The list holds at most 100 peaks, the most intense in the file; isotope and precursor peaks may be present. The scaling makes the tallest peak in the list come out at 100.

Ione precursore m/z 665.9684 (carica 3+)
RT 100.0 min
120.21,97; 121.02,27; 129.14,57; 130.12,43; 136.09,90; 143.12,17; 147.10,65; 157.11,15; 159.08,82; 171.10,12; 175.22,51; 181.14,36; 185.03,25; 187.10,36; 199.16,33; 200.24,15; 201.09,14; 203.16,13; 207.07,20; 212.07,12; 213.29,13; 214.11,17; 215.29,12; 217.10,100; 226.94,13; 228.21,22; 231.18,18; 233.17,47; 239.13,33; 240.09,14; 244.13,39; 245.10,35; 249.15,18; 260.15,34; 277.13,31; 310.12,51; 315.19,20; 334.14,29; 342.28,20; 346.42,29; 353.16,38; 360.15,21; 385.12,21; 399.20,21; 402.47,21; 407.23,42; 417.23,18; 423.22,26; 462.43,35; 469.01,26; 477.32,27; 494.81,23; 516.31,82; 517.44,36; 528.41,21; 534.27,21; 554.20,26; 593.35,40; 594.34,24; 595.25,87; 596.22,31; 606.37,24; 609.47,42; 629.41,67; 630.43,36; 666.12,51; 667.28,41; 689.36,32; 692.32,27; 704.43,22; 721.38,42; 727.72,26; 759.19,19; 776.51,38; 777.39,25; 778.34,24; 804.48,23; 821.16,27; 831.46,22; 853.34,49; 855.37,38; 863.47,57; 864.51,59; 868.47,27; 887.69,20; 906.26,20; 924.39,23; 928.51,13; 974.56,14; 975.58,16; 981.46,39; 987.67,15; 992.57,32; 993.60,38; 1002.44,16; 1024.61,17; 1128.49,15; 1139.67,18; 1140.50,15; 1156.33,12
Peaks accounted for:
- y1 +K, 147.10
- y2 +L, 260.15
- y3 +F, 407.23
- y4 +W, 593.35
- y5 +Q, 721.38
- y6 +M[Oxidation], 868.47
- b4, 417.23
- b5 +H, 554.20
- b6^2 +L, 334.14
- b8 +GE, 853.34
- b9 +Q, 981.46
- b10 +F, 1128.49
- y1-H2O, 129.14
- a2, 217.10
- F immonium, 120.21
- W immonium, 159.08
First choice: DEGDHLGEQFM[Oxidation]QWFLK
Reliability: 0.99
Mods: oxidation on M11 | Calculated mass: 1994.8833 Da | Matched intensity: 24% | Cleavages seen: 11 of 15 | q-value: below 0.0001 | Organism: Mycolicibacterium smegmatis

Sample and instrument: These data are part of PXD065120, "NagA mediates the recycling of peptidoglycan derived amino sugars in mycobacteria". The sample originates from Mycolicibacterium smegmatis. The sample: material: whole cells; medium: Middlebrook 7H9; time: mid-exponential phase (OD600 0.8); genotype: wild type. Protease for the digest: trypsin. Acquisition was done on Orbitrap Fusion. Low-resolution MS/MS; allow 0.5 m/z on fragment masses.